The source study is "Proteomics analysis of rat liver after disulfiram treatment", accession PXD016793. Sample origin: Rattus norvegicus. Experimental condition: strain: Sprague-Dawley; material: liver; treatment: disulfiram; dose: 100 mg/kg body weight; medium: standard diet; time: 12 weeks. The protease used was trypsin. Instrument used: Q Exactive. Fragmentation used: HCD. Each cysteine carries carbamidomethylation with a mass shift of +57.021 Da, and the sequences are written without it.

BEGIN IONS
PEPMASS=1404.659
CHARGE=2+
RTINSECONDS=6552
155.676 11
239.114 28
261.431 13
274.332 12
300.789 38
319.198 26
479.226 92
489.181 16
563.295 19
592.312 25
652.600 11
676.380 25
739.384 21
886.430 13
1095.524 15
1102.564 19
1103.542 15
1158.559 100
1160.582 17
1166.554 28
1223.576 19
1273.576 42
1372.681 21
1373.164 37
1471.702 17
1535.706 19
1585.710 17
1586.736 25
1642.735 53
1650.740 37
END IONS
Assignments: 319.198 [y3], 479.226 [y4], 592.312 [y5], 739.384 [y6], 1158.559 [y10], 1273.576 [y11], 1585.710 [y14], 1642.735 [y15], 239.114 [b2], 563.295 [b6], 676.380 [b7], 1095.524 [b11], 1166.554 [b12], 1223.576 [b13], 1535.706 [b16], 1650.740 [b17], 1102.564 [b12-CH4SO]
Putative peptide: HTGPGILSM(ox)ANAGPNTN(deam)GSQFFICTAK
Reliability: 0.90
PTMs: oxidation on M9 and deamidation on N17
Calculated monoisotopic mass: 2807.3007 Da
Share of listed intensity explained: 70%
Bond coverage: 12 of 26
Measured neutral mass: 2807.303 Da